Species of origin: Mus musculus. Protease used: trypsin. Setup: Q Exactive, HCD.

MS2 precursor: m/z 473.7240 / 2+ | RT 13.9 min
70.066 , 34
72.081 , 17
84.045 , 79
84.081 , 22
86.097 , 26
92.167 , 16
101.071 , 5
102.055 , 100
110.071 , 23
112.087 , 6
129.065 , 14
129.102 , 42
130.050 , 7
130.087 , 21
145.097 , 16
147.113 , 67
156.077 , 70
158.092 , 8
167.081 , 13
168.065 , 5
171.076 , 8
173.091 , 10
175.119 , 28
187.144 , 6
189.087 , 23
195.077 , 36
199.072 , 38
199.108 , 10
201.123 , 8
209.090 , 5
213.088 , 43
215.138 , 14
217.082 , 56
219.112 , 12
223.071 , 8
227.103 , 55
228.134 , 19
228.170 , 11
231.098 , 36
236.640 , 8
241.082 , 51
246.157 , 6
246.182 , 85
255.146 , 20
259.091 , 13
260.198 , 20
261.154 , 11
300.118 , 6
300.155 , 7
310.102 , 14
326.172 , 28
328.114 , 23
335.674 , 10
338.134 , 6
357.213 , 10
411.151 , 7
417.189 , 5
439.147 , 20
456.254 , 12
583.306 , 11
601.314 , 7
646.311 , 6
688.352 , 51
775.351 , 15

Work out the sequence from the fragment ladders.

The neutral mass calculated from the precursor m/z 473.7240 and charge 2+ is 945.433 Da.

y-ion series, C-terminus onward, starting at 19.018 (water plus a proton):
y1 147.113: +128.095 = K
y2 246.182: +99.069 = V
y ion 601.314: +355.132 = an unread stretch
y ion 688.352: +87.038 = S
Final y -> MH+: 258.09 = tentatively E + E

The steps fix [258.09 Da]S[355.132 Da]VK, where a mass stands for residues that they leave open.

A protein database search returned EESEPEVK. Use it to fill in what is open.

258.09: EE, 258.085 by calculation
355.132: EPE, 355.138 by calculation
Peptide mass: 945.429 Da (calculated).

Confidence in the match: confident
Peak labels: imm(P) 70.066 | imm(V) 72.081 | imm(E-H2O) 84.045 | imm(K-NH3) 84.081 | a1 102.055 | y1-H2O 129.102 | y1-NH3 130.087 | y1 147.113 | y2-H2O 228.170 | a2 231.098 | y4^2+ 236.640 | b2-H2O 241.082 | y2 246.182 | b2 259.091 | int. PEV 326.172 | b3-H2O 328.114 | y6-H2O^2+ 335.674 | y3-H2O 357.213 | y5-H2O 583.306 | y5 601.314 | y6 688.352